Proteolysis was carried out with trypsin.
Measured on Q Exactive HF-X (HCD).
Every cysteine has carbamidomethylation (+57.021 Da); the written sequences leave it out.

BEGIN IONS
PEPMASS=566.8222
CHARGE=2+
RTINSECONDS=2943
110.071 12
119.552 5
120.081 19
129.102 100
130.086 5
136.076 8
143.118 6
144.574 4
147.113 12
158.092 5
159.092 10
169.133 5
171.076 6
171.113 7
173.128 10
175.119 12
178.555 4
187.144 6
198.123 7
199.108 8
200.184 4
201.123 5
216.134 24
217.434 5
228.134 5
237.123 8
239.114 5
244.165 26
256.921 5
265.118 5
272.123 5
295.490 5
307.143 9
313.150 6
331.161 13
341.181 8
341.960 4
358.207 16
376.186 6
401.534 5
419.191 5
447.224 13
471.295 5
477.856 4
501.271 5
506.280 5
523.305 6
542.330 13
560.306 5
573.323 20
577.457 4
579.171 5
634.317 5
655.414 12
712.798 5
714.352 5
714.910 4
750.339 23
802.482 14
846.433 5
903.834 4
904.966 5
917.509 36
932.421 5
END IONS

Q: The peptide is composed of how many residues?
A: 10 residues.

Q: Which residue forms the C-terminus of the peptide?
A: Lysine [K].

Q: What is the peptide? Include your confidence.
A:
#1 SKDFLAINPK | very strong, 99%

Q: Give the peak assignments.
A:
* 120.081 = imm F
* 129.102 = y_1-H2O
* 130.086 = y_1-NH3
* 147.113 = y_1
* 198.123 = b_2-H2O
* 199.108 = b_2-NH3
* 216.134 = b_2
* 244.165 = y_2
* 313.150 = b_3-H2O
* 331.161 = b_3
* 341.181 = y_3-NH3
* 358.207 = y_3
* 376.186 = int(DFL)
* 447.224 = int(DFLA)
* 471.295 = y_4
* 523.305 = y_9++
* 542.330 = y_5
* 655.414 = y_6
* 802.482 = y_7
* 917.509 = y_8

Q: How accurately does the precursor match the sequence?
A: The m/z should be 566.8217 in theory, so the error is +0.9 ppm.